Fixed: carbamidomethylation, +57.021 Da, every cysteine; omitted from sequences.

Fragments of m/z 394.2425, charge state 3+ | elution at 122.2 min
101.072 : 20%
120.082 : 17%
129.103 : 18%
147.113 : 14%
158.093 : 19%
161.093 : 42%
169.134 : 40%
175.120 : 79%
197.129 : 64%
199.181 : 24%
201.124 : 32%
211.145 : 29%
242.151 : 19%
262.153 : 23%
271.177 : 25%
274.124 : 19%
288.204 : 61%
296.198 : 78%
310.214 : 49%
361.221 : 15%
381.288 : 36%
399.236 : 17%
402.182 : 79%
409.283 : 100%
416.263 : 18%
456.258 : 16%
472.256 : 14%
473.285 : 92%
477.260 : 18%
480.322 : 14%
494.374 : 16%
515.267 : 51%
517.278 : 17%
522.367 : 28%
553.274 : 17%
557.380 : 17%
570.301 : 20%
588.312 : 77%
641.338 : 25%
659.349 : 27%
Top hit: LPVVLAN(+0.98)GQIR
Assignment confidence: confident, 99%
Competing matches: none found
Error: +6.9 ppm
Intensity explained: 67%
Protein match: IgGFc-binding protein (FCGBP, Q9Y6R7)
Organism: Homo sapiens
Observed mass: 1179.706 Da
Peaks accounted for: 175.120 (y1 +R) | 288.204 (y2 +I) | 416.263 (y3 +Q) | 473.285 (y4 +G) | 588.312 (y5 +N(+0.98)) | 659.349 (y6 +A) | 211.145 (b2 +LP) | 310.214 (b3 +V) | 409.283 (b4 +V) | 522.367 (b5 +L) | 158.093 (y1-NH3) | 271.177 (y2-NH3) | 399.236 (y3-NH3) | 456.258 (y4-NH3) | 381.288 (a4) | 494.374 (a5) | 169.134 (internal PV-CO) | 197.129 (internal PV) | 242.151 (internal QI) | 296.198 (internal PVV) | 480.322 (internal PVVLA) | 101.072 (Q immonium)

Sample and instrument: Species sampled: Homo sapiens. Conditions of this sample: material: colorectal tissue, microdissected cells (FFPE); clinical group: cancer. Protein digestion was performed with trypsin. Fragmented using HCD.